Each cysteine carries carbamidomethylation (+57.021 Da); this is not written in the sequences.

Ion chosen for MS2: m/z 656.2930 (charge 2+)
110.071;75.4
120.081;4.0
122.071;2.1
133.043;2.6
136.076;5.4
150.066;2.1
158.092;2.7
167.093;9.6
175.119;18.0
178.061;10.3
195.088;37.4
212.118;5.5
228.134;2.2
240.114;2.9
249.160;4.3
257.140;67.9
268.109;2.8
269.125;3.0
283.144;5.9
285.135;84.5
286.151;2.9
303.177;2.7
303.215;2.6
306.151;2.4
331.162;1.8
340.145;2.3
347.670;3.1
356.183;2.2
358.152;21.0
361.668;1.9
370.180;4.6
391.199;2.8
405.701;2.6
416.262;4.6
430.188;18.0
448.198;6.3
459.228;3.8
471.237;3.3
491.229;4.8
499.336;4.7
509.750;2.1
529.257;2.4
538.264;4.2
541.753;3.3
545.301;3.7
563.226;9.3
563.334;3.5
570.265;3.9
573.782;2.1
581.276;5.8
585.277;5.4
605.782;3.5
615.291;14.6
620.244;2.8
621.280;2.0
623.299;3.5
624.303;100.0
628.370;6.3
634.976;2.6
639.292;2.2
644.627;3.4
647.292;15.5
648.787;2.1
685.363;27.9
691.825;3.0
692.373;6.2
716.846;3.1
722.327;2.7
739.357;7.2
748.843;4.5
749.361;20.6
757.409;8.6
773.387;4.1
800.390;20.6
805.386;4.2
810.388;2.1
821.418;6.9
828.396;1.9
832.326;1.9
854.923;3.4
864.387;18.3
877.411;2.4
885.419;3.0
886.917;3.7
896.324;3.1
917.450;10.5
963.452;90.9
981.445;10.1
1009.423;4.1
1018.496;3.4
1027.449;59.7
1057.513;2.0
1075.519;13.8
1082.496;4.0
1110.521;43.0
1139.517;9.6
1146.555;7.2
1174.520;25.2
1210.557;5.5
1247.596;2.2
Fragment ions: 175.119 = y1 +R | 303.177 = y2 +Q | 416.262 = y3 +I | 545.301 = y4 +E | 749.361 = y6 +GM[Oxidation] | 864.387 = y7 +D | 1027.449 = y8 +Y | 1174.520 = y9 +F | 285.135 = b2 +HF | 448.198 = b3 +Y | 563.226 = b4 +D | 620.244 = b5 +G | 896.324 = b7 +M[Oxidation]E | 158.092 = y1-NH3 | 286.151 = y2-NH3 | 685.363 = y6-CH4SO | 800.390 = y7-CH4SO | 963.452 = y8-CH4SO | 1110.521 = y9-CH4SO | 430.188 = b3-H2O | 832.326 = b7-CH4SO | 257.140 = a2 | 647.292 = precursor-H2O++ | 110.071 = immonium H | 120.081 = immonium F | 136.076 = immonium Y
Peptide: HFYDGM[Oxidation]EIQR 0.99
Modifications: oxidation on M6; Chemical formula: C57H82N16O18S; Explained intensity: 58%; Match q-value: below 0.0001
Further peaks fit a co-eluting peptide: GHYLNATAGTCEEM[Oxidation]LKR (3+, m/z 656.31): 195.088 = b2 | 303.215 = y2 | 358.152 = b3 | 471.237 = b4 | 563.334 = y4 | 585.277 = b5 | 692.373 = y5 | 821.418 = y6 | 828.396 = b8 | 885.419 = b9 | 981.445 = y7 | 1082.496 = y8 | 1139.517 = y9 | 1210.557 = y10

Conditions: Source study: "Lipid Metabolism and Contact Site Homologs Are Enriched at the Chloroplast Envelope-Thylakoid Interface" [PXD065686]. Sample species: Lathyrus oleraceus. Recorded for this sample: material: chloroplast membrane fraction; extract: sucrose gradient membrane fraction, in-gel tryptic digest. Protease used: trypsin. The data come from Orbitrap Eclipse.